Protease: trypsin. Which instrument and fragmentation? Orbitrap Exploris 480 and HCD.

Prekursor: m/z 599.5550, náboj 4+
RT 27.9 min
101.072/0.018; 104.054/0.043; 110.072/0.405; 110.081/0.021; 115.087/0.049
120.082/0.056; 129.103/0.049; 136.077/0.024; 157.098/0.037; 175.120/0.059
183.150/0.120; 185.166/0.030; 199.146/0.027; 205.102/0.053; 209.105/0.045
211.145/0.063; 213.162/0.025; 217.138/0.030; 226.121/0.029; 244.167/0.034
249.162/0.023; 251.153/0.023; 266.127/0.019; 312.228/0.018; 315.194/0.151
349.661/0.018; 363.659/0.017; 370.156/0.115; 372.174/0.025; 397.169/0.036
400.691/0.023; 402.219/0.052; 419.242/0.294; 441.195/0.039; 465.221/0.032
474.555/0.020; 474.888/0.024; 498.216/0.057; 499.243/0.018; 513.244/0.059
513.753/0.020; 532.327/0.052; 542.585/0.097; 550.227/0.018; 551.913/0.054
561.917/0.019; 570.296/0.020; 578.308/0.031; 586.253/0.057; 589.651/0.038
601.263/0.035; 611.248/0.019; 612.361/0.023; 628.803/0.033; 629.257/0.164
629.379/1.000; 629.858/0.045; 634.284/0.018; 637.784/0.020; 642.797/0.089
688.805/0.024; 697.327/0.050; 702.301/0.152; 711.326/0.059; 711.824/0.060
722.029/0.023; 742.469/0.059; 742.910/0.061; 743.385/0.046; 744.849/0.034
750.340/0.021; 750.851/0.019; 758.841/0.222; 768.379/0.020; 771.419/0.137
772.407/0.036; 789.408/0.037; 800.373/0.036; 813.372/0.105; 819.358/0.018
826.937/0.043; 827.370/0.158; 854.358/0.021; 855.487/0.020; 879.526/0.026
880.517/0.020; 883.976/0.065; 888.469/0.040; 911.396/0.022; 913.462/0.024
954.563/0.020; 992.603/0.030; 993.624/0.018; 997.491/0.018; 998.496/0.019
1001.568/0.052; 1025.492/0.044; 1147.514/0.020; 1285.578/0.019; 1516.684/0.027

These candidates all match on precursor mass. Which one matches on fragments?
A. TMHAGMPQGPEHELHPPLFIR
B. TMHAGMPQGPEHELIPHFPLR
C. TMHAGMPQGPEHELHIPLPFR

C, that is, TMHAGMPQGPEHELHIPLPFR. The b and y ion matches total 22 for A, 20 for B and 25 for C.

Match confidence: high
Ions assigned:
imm. Q 101.07
imm. M 104.05
imm. H 110.07
imm. F 120.08
y1 175.12
internal IP-28 183.15
a2 205.10
internal HA 209.11
internal IP 211.15
internal PQ 226.12
internal LH 251.15
internal HAG 266.13
y5(2+) 315.19
b7(2+) 363.66
b3 370.16
internal MHAG 397.17
y3-17 402.22
y3 419.24
b4 441.20
b5 498.22
y4 532.33
b15(3+) 551.91
y15(3+) 589.65
a6 601.26
b6-18 611.25
y5-17 612.36
b6 629.26
y5 629.38
y10(2+) 629.86
b12(2+) 637.78
b13(2+) 702.30
y6 742.47
y12(2+) 742.91
b14(2+) 758.84
y13(2+) 771.42
y14-17(2+) 826.94
b15(2+) 827.37
y7 879.53
y15(2+) 883.98
b9 911.40
y8 992.60
b14 1516.68